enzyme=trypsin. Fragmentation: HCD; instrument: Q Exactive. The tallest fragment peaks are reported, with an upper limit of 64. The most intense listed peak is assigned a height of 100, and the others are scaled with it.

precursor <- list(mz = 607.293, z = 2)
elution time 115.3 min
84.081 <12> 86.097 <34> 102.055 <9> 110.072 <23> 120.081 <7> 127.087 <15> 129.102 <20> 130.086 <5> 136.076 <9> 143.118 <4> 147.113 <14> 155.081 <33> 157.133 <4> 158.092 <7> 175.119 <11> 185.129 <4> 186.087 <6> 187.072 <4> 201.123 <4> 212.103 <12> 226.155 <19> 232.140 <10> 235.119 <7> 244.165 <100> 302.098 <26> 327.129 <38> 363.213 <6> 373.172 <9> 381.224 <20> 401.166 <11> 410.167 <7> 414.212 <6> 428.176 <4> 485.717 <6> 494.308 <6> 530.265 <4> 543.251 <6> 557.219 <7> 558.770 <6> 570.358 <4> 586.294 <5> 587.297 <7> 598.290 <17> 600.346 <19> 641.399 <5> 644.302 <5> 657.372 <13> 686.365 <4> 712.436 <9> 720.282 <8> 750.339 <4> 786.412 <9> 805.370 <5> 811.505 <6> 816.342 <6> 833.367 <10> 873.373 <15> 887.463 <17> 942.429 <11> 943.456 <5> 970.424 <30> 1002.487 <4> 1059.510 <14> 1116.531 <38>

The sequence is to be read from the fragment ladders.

The 2+ precursor ion, m/z 607.293, has neutral mass 1212.571 Da.

In the y series, reading runs from the C-terminus and begins at water plus a proton (19.018):
y1 147.113: +128.095 = K
y2 244.165: +97.052 = P
y3 381.224: +137.059 = H
y4 494.308: +113.084 = L/I
y5 657.372: +163.064 = Y
y6 786.412: +129.040 = E
y7 887.463: +101.051 = T
y8 1002.487: +115.024 = D
y9 1059.510: +57.023 = G
y10 1116.531: +57.021 = G
From the last y ion up to MH+: 97.05 = P

The b ladder begins at 1.007 (a proton) and is read from the N-terminus:
b2 155.081: +154.074 = a gap consistent with G + P
b3 212.103: +57.022 = G
b4 327.129: +115.026 = D
b5 428.176: +101.047 = T
b6 557.219: +129.043 = E
b7 720.282: +163.063 = Y
b8 833.367: +113.085 = L/I
b9 970.424: +137.057 = H
The last b ion falls 225.14 short of MH+ minus water, which corresponds to a gap consistent with K + P

PGGDTEYLHPK, calculated mass 1212.578 Da, is the peptide that was matched. Note that the steps do not separate L from I.

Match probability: 90%
What each peak is: 84.081 imm(K-NH3); 86.097 imm(L/I); 102.055 imm(E); 110.072 imm(H); 127.087 a2; 129.102 y1-H2O; 130.086 y1-NH3; 136.076 imm(Y); 147.113 y1; 155.081 b2; 212.103 b3; 226.155 y2-H2O; 235.119 internal-HP; 244.165 y2; 327.129 b4; 363.213 y3-H2O; 381.224 y3; 410.167 b5-H2O; 414.212 internal-YLH; 428.176 b5; 485.717 b9(2+); 494.308 y4; 543.251 internal-EYLH; 557.219 b6; 558.770 y10(2+); 598.290 p-H2O(2+); 657.372 y5; 720.282 b7; 786.412 y6; 805.370 a8; 833.367 b8; 887.463 y7; 942.429 a9; 970.424 b9; 1002.487 y8; 1059.510 y9; 1116.531 y10